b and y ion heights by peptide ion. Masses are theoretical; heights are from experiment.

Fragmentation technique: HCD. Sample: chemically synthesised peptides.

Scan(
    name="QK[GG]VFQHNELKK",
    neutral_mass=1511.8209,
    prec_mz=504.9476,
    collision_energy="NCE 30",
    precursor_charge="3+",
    msms=[(147.113, 100, "y1"), (275.208, 24, "y2"), (371.204, 7, "b2"), (384.722, 56, "y6²⁺"), (388.292, 14, "y3"), (448.751, 14, "y7²⁺"), (470.272, 7, "b3"), (517.334, 18, "y4"), (522.285, 82, "y8²⁺"), (571.819, 93, "y9²⁺"), (617.341, 8, "b4"), (631.377, 72, "y5"), (683.865, 37, "b10²⁺"), (692.888, 27, "y10²⁺"), (768.436, 57, "y6"), (996.501, 10, "b7")]
)

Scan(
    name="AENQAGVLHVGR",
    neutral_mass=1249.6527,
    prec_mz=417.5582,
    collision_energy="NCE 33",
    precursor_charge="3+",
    msms=[(175.119, 24, "y1"), (201.087, 43, "b2"), (232.140, 32, "y2"), (234.638, 39, "y4²⁺"), (291.180, 33, "y5²⁺"), (315.130, 5, "b3"), (331.209, 59, "y3"), (340.714, 9, "y6²⁺"), (369.224, 53, "y7²⁺"), (404.743, 29, "y8²⁺"), (468.268, 100, "y4"), (525.794, 4, "y10²⁺"), (581.352, 90, "y5"), (680.420, 16, "y6"), (737.442, 89, "y7"), (808.479, 74, "y8"), (936.537, 4, "y9")]
)

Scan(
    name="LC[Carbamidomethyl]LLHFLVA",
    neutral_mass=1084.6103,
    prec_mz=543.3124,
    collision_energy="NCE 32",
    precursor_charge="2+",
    msms=[(189.123, 32, "y2"), (274.122, 35, "b2"), (319.178, 20, "b5²⁺"), (387.206, 12, "b3"), (392.712, 57, "b6²⁺"), (449.254, 8, "b7²⁺"), (500.290, 4, "b4"), (586.335, 9, "y5"), (637.349, 45, "b5"), (699.419, 2, "y6"), (784.417, 100, "b6"), (812.503, 8, "y7"), (897.502, 70, "b7"), (972.534, 11, "y8"), (996.570, 6, "b8")]
)

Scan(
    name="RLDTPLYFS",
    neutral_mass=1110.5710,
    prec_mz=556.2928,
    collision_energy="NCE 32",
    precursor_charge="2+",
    msms=[(106.050, 4, "y1"), (253.118, 30, "y2"), (292.164, 6, "b5²⁺"), (385.219, 11, "b3"), (486.267, 16, "b4"), (583.320, 1, "b5"), (696.404, 91, "b6"), (859.467, 100, "b7"), (1006.536, 3, "b8")]
)